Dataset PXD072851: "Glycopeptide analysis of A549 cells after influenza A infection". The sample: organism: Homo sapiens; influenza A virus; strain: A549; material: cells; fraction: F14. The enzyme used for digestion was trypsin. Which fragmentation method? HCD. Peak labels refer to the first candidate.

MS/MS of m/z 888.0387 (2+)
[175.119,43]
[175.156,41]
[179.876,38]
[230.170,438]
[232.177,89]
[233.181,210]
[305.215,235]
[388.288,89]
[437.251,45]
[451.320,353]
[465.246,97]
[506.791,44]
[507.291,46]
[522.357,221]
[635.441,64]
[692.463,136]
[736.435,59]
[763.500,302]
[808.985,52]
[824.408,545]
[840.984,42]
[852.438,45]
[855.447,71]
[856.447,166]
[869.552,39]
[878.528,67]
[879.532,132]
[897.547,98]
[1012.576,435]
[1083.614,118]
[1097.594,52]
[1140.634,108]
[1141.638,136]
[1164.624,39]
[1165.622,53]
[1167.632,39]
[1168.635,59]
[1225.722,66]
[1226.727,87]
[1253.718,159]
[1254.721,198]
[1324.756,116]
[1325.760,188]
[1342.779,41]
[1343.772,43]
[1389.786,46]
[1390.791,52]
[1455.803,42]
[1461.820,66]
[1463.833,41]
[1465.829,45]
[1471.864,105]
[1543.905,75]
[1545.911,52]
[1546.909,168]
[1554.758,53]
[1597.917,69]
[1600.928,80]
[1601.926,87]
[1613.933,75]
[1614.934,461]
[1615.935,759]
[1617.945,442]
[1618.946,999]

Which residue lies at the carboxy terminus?
K (lysine).

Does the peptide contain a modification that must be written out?
Yes, it is modified: a TMTpro tag on the N-terminus, carbamidomethylation on C1, a TMTpro tag on K2 and a TMTpro tag on K8.

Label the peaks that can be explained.
451.320  y1
522.357  y2
635.441  y3
692.463  y4
763.500  y5
878.528  y6
465.246  b1
897.547  b2
1012.576  b3
1083.614  b4
1140.634  b5
1253.718  b6
1324.756  b7
437.251  a1
869.552  a2
1225.722  a6
879.532  p-NH3^2
305.215  whole tag
1141.638  b5 iso1
1226.727  a6 iso1
1254.721  b6 iso1
1325.760  b7 iso1

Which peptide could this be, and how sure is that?
[TMTpro]-C[Carbamidomethyl]K[TMTpro]DAGLAK[TMTpro] (almost certain)

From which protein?
Aldo-keto reductase family 1 member C1 (AKR1C1, Q04828, Homo sapiens), residues 154 to 161 (shared; other genes: 3).

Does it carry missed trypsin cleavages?
Yes; the enzyme missed 1, after K2.

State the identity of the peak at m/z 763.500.
Identity of m/z 763.500: y5 - the last 5 residues (AGLAK), charge 1+.